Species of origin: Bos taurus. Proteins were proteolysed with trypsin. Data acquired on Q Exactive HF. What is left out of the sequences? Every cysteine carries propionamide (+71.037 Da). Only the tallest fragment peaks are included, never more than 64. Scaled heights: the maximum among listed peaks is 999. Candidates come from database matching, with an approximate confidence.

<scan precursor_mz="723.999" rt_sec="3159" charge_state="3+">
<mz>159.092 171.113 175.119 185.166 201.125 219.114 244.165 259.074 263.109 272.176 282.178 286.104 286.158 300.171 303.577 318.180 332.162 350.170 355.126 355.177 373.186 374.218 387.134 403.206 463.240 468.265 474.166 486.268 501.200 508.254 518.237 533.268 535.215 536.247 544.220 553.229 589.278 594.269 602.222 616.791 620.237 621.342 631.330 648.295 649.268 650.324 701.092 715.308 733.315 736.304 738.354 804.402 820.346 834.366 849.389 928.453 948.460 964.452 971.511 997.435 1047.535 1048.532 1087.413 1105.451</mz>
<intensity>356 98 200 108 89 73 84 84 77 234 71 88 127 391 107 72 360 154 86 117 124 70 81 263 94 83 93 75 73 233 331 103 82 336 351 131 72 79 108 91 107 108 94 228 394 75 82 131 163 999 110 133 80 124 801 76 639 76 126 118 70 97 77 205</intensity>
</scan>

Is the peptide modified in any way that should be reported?
Yes. Mods: oxidation on M2.

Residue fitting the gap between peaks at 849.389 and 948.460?
Observed 99.071, residue mass 99.068, matched to valine (V).

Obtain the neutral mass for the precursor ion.
In daltons, 2168.975, from (m/z − 1.00728) × 3.

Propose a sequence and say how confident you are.
1) EM(ox)QSQISDTSVVLSMDNNR | firm, 99%

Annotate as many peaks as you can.
y1 175.119
y3 403.206
y4 518.237
y5 649.268
y6 736.304
y7 849.389
y8 948.460
y9 1047.535
b5 620.237
b6 733.315
b7 820.346
y4-NH3 501.200
b2-H2O 259.074
b3-H2O 387.134
b4-H2O 474.166
b5-H2O 602.222
b6-H2O 715.308
b10-H2O 1105.451
internal IS 201.125
internal LSM 332.162

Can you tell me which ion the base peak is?
Ion: y6. m/z: 736.304. Corresponds to the last 6 residues (SMDNNR), charge 1+.

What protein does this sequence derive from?
Keratin, type II cytoskeletal 8 (LOC515823, F1MU12), residues 241 to 259.